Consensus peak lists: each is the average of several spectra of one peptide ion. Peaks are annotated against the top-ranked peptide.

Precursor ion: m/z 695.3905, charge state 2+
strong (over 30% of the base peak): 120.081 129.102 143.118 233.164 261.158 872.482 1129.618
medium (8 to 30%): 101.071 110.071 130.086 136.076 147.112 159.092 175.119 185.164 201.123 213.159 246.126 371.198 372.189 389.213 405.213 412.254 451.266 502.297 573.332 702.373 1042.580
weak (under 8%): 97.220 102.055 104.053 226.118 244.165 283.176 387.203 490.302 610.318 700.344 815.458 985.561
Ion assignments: y1 (147.112), y3 (389.213), y4 (502.297), y5 (573.332), y6 (702.373), y7 (815.458), y8 (872.482), y9 (985.561), y10 (1042.580), b2 (261.158), b4 (405.213), b11 (1129.618), y1-H2O (129.102), y1-NH3 (130.086), y3-H2O (371.198), y3-NH3 (372.189), b4-H2O (387.203), a2 (233.164), int. IS (201.123), imm Q (101.071), imm E (102.055), imm F (120.081)
Call: FISGIGIEALQNK
ID confidence: 0.99
Modified residues: none | Elemental formula: C63H104N16O19 | Calculated monoisotopic mass: 1388.7664 Da | Protein's organism: Escherichia coli | Order not shown by the fragments: F1-I2

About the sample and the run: The sample material stems from Escherichia coli. Method used for fragmentation: HCD.